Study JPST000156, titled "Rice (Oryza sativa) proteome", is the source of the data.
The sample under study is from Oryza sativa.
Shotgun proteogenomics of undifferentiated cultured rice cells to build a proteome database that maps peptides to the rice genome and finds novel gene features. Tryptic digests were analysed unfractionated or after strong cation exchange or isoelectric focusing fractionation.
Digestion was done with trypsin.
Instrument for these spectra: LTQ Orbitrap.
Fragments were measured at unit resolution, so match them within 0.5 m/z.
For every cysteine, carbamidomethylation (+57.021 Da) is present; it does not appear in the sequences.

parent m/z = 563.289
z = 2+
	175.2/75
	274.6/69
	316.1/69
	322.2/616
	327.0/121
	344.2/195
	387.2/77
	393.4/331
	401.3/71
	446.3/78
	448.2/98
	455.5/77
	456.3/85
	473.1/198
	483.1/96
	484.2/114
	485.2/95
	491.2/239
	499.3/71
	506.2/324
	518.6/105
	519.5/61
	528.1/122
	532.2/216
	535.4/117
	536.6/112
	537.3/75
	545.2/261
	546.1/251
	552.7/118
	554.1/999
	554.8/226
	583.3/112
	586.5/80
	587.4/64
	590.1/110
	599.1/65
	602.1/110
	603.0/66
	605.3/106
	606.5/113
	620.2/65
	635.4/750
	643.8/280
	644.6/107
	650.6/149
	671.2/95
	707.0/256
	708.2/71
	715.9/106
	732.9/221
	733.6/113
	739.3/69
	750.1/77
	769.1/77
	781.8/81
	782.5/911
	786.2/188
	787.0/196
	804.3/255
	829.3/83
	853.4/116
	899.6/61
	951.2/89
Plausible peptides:
- GTNAFELAFR: confident
Modified residues: none | Calculated mass: 1124.5615 Da | Backbone bonds with an ion: 8 of 9 | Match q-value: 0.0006
Ions assigned: 175.2 (y1+) | 316.1 (a4+) | 322.2 (y2+) | 344.2 (b4+) | 393.4 (y3+) | 484.2 (y8++) | 491.2 (b5+) | 506.2 (y4+) | 554.1 (precursor-H2O++) | 602.1 (b6-H2O+) | 620.2 (b6+) | 635.4 (y5+) | 782.5 (y6+) | 804.3 (b8+) | 853.4 (y7+)